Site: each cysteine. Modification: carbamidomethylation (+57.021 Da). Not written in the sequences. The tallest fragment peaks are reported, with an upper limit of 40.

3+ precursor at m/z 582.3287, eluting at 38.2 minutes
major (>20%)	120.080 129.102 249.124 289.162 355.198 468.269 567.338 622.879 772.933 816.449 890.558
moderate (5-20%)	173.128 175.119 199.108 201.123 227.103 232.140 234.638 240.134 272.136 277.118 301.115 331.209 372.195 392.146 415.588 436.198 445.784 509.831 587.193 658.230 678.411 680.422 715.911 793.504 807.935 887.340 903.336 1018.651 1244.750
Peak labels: y1 (175.12); y2 (232.14); y3 (331.21); y4 (468.27); y4^2 (234.64); y5 (567.34); y6 (680.42); y7 (793.50); y8 (890.56); y8^2 (445.78); y9 (1018.65); y9^2 (509.83); y11 (1244.75); y11^2 (622.88); y13^2 (715.91); y14^2 (772.93); y15^2 (816.45); b2 (201.12); y15-NH3^2 (807.94); a2 (173.13); EP-CO internal (199.11); EP internal (227.10); NGE internal (301.12); PEK internal (355.20)
Interpretation: LSNGEPEKPLIVHVGR - 0.99
Modified residues: none
Formula: C77H129N23O23
Mass error: +0.6 ppm
Explained intensity: 70%
Neutral mass: 1743.964 Da

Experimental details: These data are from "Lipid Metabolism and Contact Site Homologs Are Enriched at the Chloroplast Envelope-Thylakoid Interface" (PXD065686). The biological material was derived from Lathyrus oleraceus. Conditions of this sample: material: chloroplast membrane fraction; extract: sucrose gradient membrane fraction, in-gel tryptic digest. Enzyme: trypsin. Instrument of acquisition: Orbitrap Eclipse.